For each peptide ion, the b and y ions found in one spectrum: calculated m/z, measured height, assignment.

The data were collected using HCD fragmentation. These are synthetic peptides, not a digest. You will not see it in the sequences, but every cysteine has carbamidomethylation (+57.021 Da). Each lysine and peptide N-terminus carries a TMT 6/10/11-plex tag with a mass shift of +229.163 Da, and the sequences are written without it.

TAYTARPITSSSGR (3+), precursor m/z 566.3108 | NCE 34
175.12,33 "y1"
232.14,4 "y2"
319.17,4 "y3"
331.22,15 "b1"
402.26,19 "b2"
402.71,14 "y8 2+"
406.20,7 "y4"
447.26,100 "b6 2+"
480.76,5 "y9 2+"
493.24,17 "y5"
495.78,1 "b7 2+"
516.28,8 "y10 2+"
565.32,29 "b3"
594.28,45 "y6"
602.85,7 "b9 2+"
646.36,10 "b10 2+"
648.34,15 "y12 2+"
666.37,24 "b4"
683.86,16 "y13 2+"
689.88,14 "b11 2+"
707.37,10 "y7"
733.40,14 "b12 2+"
737.40,13 "b5"
761.91,24 "b13 2+"
804.42,77 "y8"

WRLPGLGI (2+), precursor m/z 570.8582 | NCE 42
132.10,49 "y1"
189.12,95 "y2"
302.21,13 "y3"
359.23,4 "y4"
391.75,9 "b4 2+"
416.25,40 "b1"
420.26,62 "b5 2+"
456.28,100 "y5"
476.80,20 "b6 2+"
505.31,24 "b7 2+"
569.37,16 "y6"
572.35,33 "b2"
685.43,7 "b3"
725.47,16 "y7"
839.51,18 "b5"
952.59,5 "b6"
1009.61,5 "b7"

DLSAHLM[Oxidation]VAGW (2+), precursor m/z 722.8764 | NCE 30
205.10,3 "y1"
262.12,3 "y2"
333.16,3 "y3"
345.20,2 "b1"
377.21,24 "b5 2+"
432.22,2 "y4"
433.75,37 "b6 2+"
458.28,1 "b2"
507.27,100 "b7 2+"
545.31,2 "b3"
556.80,52 "b8 2+"
579.26,2 "y5"
592.32,49 "b9 2+"
616.35,10 "b4"
620.83,24 "b10 2+"
753.41,14 "b5"
866.49,7 "b6"
1013.53,2 "b7"

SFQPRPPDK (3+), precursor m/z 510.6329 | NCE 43
294.68,14 "y3 2+"
317.20,40 "b1"
343.21,36 "y4 2+"
376.28,99 "y1"
423.25,33 "b5 2+"
464.27,70 "b2"
469.78,14 "y6 2+"
471.77,2 "b6 2+"
491.30,26 "y2"
533.81,4 "y7 2+"
577.81,28 "b8 2+"
588.36,77 "y3"
592.33,100 "b3"
607.35,9 "y8 2+"
685.41,89 "y4"
689.38,17 "b4"
845.48,2 "b5"
938.56,3 "y6"

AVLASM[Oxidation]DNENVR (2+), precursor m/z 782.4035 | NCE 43
175.12,57 "y1"
274.19,7 "y2"
301.21,100 "b1"
388.23,27 "y3"
400.28,84 "b2"
513.36,54 "b3"
517.27,6 "y4"
584.40,40 "b4"
631.32,61 "y5"
671.43,19 "b5"
746.34,10 "y6"

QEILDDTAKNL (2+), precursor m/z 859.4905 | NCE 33
358.23,60 "b1"
487.27,82 "b2"
600.36,57 "b3"
603.40,25 "y3"
674.44,16 "y4"
680.88,4 "y10 2+"
713.44,26 "b4"
736.92,49 "b9 2+"
775.49,55 "y5"
793.94,100 "b10 2+"
828.47,64 "b5"
890.51,44 "y6"
943.49,48 "b6"
1005.54,25 "y7"
1044.54,6 "b7"
1115.58,9 "b8"
1118.63,28 "y8"
1231.71,15 "y9"
1360.75,27 "y10"

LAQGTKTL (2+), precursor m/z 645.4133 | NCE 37
343.25,100 "b1"
414.29,68 "b2"
529.34,44 "b6 2+"
542.35,50 "b3"
579.87,30 "b7 2+"
590.41,21 "y3"
599.37,16 "b4"
691.46,14 "y4"
700.42,21 "b5"
748.48,64 "y5"
876.54,42 "y6"
947.57,92 "y7"